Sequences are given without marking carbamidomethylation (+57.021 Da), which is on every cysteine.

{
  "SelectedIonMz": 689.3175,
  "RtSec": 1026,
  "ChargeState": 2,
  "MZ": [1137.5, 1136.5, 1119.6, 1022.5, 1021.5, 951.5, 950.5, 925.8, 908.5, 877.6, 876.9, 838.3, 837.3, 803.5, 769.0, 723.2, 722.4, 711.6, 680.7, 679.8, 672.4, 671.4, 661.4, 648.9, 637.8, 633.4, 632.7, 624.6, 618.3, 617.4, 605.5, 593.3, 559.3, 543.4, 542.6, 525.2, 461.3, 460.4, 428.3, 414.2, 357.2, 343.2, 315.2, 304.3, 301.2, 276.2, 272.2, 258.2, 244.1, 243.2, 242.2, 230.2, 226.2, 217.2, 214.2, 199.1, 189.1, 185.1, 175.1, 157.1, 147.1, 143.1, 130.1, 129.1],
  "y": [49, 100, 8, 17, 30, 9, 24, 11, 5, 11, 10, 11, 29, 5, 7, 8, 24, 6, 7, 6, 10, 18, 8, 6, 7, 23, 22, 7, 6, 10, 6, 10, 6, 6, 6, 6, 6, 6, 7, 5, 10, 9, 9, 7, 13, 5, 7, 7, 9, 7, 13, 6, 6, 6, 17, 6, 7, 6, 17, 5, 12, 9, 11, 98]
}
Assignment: IKDALDECEER
Chance of being right: 99%
Other possibilities: none found
Precursor error: -2.7 ppm | From protein: Phytanoyl-CoA dioxygenase (A0A913YC09) | Precursor neutral mass: 1376.620 Da | Order taken from the database: C8-E9
Peak assignments: y1-H2O = 157.1; y1 = 175.1; a2 = 214.2; b2 = 242.2; y2 = 304.3; b3 = 357.2; b4 = 428.3; y4 = 593.3; y10++ = 632.7; y5 = 722.4; y5 13C = 723.2; y6 = 837.3; y6 13C = 838.3; y7 = 950.5; y7 13C = 951.5; y8 = 1021.5; y8 13C = 1022.5; y9-NH3 = 1119.6; y9 = 1136.5; y9 13C = 1137.5

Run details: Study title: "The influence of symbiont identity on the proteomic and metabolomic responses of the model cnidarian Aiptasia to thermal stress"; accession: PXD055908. The sample derives from Exaiptasia diaphana. Host fraction separated from symbionts by centrifugation, freeze-dried; proteins from metabolite-extraction pellet by filter-aided prep (SDC, reduction, alkylation, trypsin), C18 desalting; nanoLC C18 gradient, Orbitrap Fusion Lumos DDA top-20 HCD, ion-trap MS2. Sample conditions: material: host tissue fraction (symbionts removed). Protein cleavage by trypsin. The mass spectrometer used was Orbitrap Fusion Lumos, with HCD as the fragmentation method. Fragments were measured at unit resolution, so match them within 0.5 m/z.